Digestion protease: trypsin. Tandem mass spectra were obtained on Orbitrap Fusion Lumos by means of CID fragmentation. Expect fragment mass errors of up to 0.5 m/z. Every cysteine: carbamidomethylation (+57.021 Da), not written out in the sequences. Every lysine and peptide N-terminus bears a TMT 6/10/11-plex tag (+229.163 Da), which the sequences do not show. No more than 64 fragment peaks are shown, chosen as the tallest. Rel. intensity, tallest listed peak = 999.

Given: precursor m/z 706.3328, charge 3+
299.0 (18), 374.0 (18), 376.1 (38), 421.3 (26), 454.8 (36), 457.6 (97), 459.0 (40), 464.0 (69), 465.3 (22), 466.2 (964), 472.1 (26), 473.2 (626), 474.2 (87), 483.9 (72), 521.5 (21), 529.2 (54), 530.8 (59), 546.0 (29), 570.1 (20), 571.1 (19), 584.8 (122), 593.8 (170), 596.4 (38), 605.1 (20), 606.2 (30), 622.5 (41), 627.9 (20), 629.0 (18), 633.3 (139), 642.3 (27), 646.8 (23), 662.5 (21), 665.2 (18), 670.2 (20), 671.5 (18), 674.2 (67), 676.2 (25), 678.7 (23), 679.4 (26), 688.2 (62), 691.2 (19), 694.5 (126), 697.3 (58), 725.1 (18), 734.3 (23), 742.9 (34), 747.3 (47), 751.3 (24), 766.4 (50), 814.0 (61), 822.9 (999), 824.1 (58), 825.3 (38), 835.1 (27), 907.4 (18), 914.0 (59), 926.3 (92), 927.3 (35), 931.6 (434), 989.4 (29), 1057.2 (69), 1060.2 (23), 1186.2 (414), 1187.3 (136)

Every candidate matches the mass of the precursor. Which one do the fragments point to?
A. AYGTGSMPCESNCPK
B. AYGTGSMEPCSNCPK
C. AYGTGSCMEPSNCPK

Pick C, AYGTGSCMEPSNCPK.

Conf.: confident
Fragment matches: 376.1 = y1+; 466.2 = y6++; 473.2 = y2+; 474.2 = y2+ iso1; 529.2 = b8++; 530.8 = y7++; 584.8 = b9-H2O++; 593.8 = b9++; 596.4 = y8++; 633.3 = y3+; 642.3 = b10++; 676.2 = y9++; 679.4 = b5+; 742.9 = b12++; 747.3 = y4+; 766.4 = b6+; 822.9 = b13++; 926.3 = b7+; 927.3 = b7+ iso1; 931.6 = y6+; 1186.2 = b9+; 1187.3 = b9+ iso1